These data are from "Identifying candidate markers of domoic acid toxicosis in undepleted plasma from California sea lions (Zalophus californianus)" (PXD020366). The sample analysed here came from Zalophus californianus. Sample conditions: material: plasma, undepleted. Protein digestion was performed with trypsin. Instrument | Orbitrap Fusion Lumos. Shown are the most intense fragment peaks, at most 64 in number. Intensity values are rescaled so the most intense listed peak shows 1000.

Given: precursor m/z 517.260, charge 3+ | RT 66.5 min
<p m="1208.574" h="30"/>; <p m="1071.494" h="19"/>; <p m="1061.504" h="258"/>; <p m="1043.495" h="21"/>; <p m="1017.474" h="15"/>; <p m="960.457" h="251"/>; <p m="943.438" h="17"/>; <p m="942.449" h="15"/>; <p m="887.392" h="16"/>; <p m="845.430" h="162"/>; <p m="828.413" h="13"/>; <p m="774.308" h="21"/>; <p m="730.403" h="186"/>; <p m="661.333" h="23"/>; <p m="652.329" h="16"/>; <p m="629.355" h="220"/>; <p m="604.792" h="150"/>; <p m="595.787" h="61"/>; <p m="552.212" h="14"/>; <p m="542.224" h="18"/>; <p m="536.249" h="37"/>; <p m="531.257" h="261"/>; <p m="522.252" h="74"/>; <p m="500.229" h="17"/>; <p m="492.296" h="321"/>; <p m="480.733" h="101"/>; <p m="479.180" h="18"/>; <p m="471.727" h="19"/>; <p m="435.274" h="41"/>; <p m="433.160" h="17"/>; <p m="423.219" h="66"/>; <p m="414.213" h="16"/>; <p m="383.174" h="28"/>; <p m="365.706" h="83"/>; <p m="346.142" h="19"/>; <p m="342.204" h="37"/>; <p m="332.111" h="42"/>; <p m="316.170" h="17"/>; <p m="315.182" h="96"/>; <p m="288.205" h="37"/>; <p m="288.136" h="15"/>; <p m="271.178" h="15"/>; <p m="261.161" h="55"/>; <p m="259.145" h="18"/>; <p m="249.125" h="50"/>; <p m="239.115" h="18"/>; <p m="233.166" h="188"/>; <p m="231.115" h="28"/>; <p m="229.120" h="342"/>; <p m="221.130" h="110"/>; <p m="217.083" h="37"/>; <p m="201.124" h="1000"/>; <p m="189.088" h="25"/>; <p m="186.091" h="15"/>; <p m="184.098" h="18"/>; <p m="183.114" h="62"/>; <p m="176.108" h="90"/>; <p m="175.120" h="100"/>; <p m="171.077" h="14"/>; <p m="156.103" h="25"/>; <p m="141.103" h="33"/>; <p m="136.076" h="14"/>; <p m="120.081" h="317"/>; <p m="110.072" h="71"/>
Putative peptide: DLLFTDDTHGFLR
Chance of being right: 0.99
Elemental formula: C70H104N18O22
Calculated mass: 1548.7573 Da
Bond coverage: 11 of 12
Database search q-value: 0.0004
Species: Zalophus californianus
Precursor neutral mass: 1548.758 Da
Ions assigned:
110.072,H immonium
120.081,F immonium
175.120,y(1)
189.088,internal TD-CO
201.124,a(2)
217.083,internal TD
221.130,internal FT-CO
229.120,b(2)
231.115,internal FT-H2O
233.166,internal LF-CO
239.115,internal TH
249.125,internal FT
261.161,internal LF
271.178,y(2)-NH3
288.205,y(2)
315.182,y(5)²⁺
332.111,internal TDD
342.204,b(3)
365.706,y(6)²⁺
414.213,y(7)-H2O²⁺
423.219,y(7)²⁺
433.160,internal TDDT
435.274,y(3)
471.727,y(8)-H2O²⁺
479.180,internal FTDD
480.733,y(8)²⁺
492.296,y(4)
522.252,y(9)-H2O²⁺
531.257,y(9)²⁺
595.787,y(10)-H2O²⁺
604.792,y(10)²⁺
629.355,y(5)
652.329,y(11)-H2O²⁺
661.333,y(11)²⁺
730.403,y(6)
828.413,y(7)-NH3
845.430,y(7)
942.449,y(8)-H2O
943.438,y(8)-NH3
960.457,y(8)
1043.495,y(9)-H2O
1061.504,y(9)
1208.574,y(10)